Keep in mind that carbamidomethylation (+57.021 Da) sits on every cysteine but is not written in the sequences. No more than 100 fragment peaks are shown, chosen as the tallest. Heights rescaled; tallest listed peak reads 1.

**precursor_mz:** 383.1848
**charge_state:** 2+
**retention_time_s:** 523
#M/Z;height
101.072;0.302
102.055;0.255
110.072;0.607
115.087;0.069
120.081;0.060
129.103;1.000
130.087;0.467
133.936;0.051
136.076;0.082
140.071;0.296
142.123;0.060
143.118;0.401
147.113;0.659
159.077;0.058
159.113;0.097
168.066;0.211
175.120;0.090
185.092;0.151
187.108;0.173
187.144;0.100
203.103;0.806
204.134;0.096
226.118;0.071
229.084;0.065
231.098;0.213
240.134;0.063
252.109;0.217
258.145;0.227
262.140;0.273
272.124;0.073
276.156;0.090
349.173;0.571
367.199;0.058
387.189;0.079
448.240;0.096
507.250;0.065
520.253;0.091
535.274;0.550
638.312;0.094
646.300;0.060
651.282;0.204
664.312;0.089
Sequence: TESVSDK
P(correct): 99%
Formula: C30H52N8O15
Error: -0.2 ppm
Matched intensity: 57%
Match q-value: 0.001
Taxon: Homo sapiens
Stretches of unproven order: none
Ions assigned: 102.06 imm E | 129.10 y1-H2O | 130.09 y1-NH3 | 147.11 y1 | 159.11 internal SV-CO | 187.11 internal SV | 203.10 a2 | 231.10 b2 | 262.14 y2 | 349.17 y3 | 448.24 y4 | 535.27 y5 | 646.30 y6-H2O | 664.31 y6

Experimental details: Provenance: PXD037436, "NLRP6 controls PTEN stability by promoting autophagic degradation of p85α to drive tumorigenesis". Species sampled: Homo sapiens. The sample: treatment: Flag-p85α plasmid transfection; extract: anti-Flag immunoprecipitation, SDS-PAGE in-gel digest. Protease: trypsin. Fragmentation was carried out by HCD, with Q Exactive as the instrument.